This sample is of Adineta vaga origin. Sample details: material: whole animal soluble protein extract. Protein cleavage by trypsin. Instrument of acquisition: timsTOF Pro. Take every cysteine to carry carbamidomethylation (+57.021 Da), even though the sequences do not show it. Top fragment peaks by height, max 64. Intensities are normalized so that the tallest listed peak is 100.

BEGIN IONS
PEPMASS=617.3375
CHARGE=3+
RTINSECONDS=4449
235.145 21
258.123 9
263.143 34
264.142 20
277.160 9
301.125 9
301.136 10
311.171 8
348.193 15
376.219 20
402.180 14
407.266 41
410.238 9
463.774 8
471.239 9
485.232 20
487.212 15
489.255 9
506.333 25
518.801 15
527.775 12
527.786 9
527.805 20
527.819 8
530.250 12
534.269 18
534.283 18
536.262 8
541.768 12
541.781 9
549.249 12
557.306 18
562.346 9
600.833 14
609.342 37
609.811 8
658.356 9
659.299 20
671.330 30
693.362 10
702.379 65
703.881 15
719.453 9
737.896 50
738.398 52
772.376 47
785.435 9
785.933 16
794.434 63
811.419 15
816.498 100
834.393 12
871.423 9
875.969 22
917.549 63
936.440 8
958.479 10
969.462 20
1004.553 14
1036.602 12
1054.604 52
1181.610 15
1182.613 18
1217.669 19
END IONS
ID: VYLAWYHTPNVVFIK, probability 99%
Modifications: none
Formula: C93H132N20O20
Theoretical neutral mass: 1848.9927 Da
Mass error: -1.1 ppm
Cleavages seen: 11 of 14
Fragment assignments: y(7) 816.498, y(11)^2 702.379, y(13)^2 794.434, y(8) 917.549, y(9) 1054.604, y(12)^2+i 738.398, y(12)^2 737.896, y(3) 407.266, y(10)^2 609.342, b(2) 263.143, y(4) 506.333, y(14)^2 875.969, a(2) 235.145, y(9)^2 527.805, b(3) 376.219, y(10) 1217.669, int. PNVVF 557.306, int. YLAW 534.269, y(13)-NH3^2 785.933, int. YLA 348.193, y(9)-H2O^2 518.801, int. WYH 487.212, y(10)-NH3^2 600.833, int. YHT 402.180, y(9)-H2O 1036.602, y(11)-H2O^2 693.362, y(13)-H2O^2 785.435, y(6) 719.453, int. AW 258.123, int. PNVV 410.238, int. PNV 311.171